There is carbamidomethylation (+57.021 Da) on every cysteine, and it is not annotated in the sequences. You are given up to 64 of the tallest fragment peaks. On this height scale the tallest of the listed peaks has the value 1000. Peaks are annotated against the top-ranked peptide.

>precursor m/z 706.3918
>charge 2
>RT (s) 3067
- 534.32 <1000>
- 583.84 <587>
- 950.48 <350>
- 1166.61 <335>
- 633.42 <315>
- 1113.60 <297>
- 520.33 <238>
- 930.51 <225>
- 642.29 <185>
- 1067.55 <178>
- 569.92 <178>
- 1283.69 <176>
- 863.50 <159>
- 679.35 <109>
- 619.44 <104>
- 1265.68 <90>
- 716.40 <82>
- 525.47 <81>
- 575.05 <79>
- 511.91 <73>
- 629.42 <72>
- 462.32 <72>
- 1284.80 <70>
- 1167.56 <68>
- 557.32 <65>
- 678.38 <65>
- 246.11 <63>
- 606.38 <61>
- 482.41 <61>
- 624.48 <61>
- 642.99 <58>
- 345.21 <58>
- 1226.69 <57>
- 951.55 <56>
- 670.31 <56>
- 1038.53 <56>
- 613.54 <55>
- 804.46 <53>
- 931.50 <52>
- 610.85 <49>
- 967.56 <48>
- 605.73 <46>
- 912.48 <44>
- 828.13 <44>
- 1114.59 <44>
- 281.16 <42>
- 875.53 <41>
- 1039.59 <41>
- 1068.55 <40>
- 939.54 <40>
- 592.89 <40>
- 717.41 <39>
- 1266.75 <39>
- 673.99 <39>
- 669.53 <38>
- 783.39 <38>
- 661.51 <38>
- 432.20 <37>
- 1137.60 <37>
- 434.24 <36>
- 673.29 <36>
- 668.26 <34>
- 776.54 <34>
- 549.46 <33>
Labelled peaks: 246.11 y2, 345.21 y3, 482.41 y4, 629.42 y5, 716.40 y6, 863.50 y7, 950.48 y8, 1113.60 y9, 557.32 y9 2+, 1226.69 y10, 1283.69 y11, 642.29 y11 2+, 462.32 b4, 549.46 b5, 783.39 b7, 930.51 b8, 1067.55 b9, 534.32 b9 2+, 1166.61 b10, 583.84 b10 2+, 1265.68 b11, 281.16 b3-H2O, 678.38 b6-H2O, 679.35 b6-NH3, 912.48 b8-H2O, 525.47 b9-H2O 2+, 434.24 a4, 633.42 b11 2+ or y11-H2O 2+, 717.41 y6 13C, 931.50 b8 13C, 951.55 y8 13C, 1068.55 b9 13C, 1114.59 y9 13C, 1167.56 b10 13C, 1284.80 y11 13C
Suggested sequence: KGIYSFSFHVVK (near certain, 99%)
Modified residues: none; Precursor error: +2.2 ppm; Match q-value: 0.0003; Measured neutral mass: 1410.769 Da; Residues the ladder does not order: none

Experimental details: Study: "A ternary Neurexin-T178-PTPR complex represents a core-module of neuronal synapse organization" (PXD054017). Organisms in this study: Mus musculus and Rattus norvegicus. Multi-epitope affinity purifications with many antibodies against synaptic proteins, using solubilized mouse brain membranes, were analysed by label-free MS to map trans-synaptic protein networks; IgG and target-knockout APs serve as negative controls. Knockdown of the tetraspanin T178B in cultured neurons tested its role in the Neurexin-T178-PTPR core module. Sample details: material: brain membrane fraction; treatment: affinity purification with anti-NRX1-3; method: Orbitrap Elite, CID top10. For digestion, trypsin was used. The spectra were recorded with CID fragmentation. MS2 resolution: low (0.5 m/z tolerance).